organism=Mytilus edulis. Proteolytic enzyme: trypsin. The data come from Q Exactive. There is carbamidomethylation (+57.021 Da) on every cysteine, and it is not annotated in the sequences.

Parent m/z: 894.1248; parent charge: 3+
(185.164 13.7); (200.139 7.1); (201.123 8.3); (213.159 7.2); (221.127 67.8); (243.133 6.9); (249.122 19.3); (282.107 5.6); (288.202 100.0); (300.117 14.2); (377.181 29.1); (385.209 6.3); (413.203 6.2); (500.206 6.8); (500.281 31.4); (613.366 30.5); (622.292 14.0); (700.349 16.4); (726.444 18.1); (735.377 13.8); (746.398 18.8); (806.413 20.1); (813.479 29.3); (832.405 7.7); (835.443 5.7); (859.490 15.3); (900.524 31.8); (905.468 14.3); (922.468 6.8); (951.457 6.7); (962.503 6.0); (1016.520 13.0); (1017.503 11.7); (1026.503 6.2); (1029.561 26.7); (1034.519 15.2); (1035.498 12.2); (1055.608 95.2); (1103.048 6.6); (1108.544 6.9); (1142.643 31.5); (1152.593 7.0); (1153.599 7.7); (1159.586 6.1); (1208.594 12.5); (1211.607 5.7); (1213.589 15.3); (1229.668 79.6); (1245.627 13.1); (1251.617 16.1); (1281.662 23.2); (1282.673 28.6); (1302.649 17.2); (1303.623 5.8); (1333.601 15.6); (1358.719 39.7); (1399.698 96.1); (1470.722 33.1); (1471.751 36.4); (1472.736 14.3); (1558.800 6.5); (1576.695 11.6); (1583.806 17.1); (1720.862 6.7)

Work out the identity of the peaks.
288.202 y2+; 500.281 y4+; 613.366 y5+; 726.444 y6+; 813.479 y7+; 900.524 y8+; 1029.561 y9+; 1245.627 y11+; 1302.649 y12+; 1399.698 y13+; 700.349 y13++; 1470.722 y14+; 1583.806 y15+; 1720.862 y16+; 1103.048 y21++; 1152.593 y22++; 249.122 b2+; 377.181 b3+; 832.405 b8+; 1281.662 b12+; 1034.519 b20++; 221.127 a2+; 201.123 int(SI); 1282.673 b12+ isotope

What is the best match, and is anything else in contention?
TFQVGDAIQHLAPGSEESSILPDLR, 99%

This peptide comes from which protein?
SULT1 (MEDL_35039, A0A8S3SUC5), residues 33 to 57.

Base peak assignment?
m/z 288.202 represents y2+, namely the last 2 residues (LR), charge 1+.

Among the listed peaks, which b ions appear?
b2, b3, b8, b12 and b20.